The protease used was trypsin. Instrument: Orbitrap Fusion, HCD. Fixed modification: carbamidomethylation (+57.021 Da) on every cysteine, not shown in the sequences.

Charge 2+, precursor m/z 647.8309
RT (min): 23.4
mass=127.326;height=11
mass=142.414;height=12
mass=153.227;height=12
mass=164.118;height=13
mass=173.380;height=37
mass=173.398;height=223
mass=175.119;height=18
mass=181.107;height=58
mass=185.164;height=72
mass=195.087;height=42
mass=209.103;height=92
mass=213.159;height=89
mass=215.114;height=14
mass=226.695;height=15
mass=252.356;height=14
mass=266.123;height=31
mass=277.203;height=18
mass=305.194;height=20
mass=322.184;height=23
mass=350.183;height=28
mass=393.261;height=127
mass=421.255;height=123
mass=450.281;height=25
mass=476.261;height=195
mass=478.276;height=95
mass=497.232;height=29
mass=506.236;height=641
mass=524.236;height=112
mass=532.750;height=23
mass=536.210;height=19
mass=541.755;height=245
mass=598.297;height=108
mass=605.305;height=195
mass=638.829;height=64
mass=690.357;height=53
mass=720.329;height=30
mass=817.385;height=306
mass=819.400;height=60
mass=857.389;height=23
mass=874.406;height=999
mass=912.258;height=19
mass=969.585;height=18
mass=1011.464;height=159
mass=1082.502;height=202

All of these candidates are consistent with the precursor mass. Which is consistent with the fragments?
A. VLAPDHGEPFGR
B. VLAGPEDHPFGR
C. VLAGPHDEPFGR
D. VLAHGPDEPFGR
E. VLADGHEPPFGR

D - VLAHGPDEPFGR. Matched b and y fragment ions: 11 for A, 10 for B, 13 for C, 16 for D and 9 for E.

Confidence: 99%
Matched peaks: 175.119 = y1, 476.261 = y4, 605.305 = y5, 720.329 = y6, 817.385 = y7, 874.406 = y8, 1011.464 = y9, 506.236 = y9²⁺, 1082.502 = y10, 541.755 = y10²⁺, 598.297 = y11²⁺, 213.159 = b2, 421.255 = b4, 478.276 = b5, 690.357 = b7, 819.400 = b8, 215.114 = y2-NH3, 497.232 = y9-H2O²⁺, 532.750 = y10-H2O²⁺, 185.164 = a2, 393.261 = a4, 450.281 = a5, 638.829 = parent-H2O²⁺, 181.107 = AH-CO internal, 195.087 = HG internal, 209.103 = AH internal, 266.123 = AHG internal